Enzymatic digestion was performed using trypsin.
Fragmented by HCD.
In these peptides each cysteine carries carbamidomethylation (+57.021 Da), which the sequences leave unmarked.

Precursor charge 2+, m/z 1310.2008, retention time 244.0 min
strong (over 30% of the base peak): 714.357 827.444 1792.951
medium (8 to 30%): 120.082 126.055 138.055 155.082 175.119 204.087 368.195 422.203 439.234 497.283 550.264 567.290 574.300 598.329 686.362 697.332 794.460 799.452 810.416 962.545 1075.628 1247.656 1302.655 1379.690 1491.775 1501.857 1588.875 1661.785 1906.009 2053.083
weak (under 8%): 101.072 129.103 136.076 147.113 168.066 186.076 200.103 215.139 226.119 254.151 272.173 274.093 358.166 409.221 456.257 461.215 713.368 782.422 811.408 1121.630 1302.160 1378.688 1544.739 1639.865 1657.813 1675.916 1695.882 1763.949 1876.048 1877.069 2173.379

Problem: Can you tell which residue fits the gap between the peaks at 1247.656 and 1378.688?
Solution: Between the peaks lies a gap of 131.032, matching methionine (M), for which the residue mass is 131.040.

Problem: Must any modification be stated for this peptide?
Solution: None.

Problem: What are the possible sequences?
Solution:
* PGVNAQFLPGFLMGDLPAPVTPQPR (0.99)

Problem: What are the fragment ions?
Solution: 1792.951 y17+, 827.444 b8+, 714.357 b7+, 1075.628 y10+, 567.290 b6+, 962.545 y9+, 368.195 b4+, 497.283 y4+, 794.460 y7+, 439.234 b5+, 810.416 b8-NH3+, 1906.009 y18+, 799.452 a8+, 1247.656 y12+, 120.082 F immonium, 697.332 b7-NH3+, 598.329 y5+, 686.362 a7+, 2053.083 y19+, 155.082 b2+, 175.119 y1+, 550.264 b6-NH3+, 422.203 b5-NH3+, 1491.775 y14+, 811.408 y15-NH3++, 101.072 Q immonium, 461.215 int(NAQF), 1378.688 y13+, 254.151 b3+, 226.119 int(PQ), 200.103 int(AQ), 1695.882 y16+, 272.173 y2+, 1544.739 b15+, 1657.813 b16+

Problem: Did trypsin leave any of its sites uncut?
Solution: No.

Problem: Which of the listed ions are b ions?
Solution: b2, b3, b4, b5, b6, b7, b8, b15 and b16.

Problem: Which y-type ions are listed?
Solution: y1, y2, y4, y5, y7, y9, y10, y12, y13, y14, y16, y17, y18 and y19.

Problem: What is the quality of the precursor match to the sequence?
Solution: Since the calculated m/z is 1310.1912, the error works out to +7.3 ppm.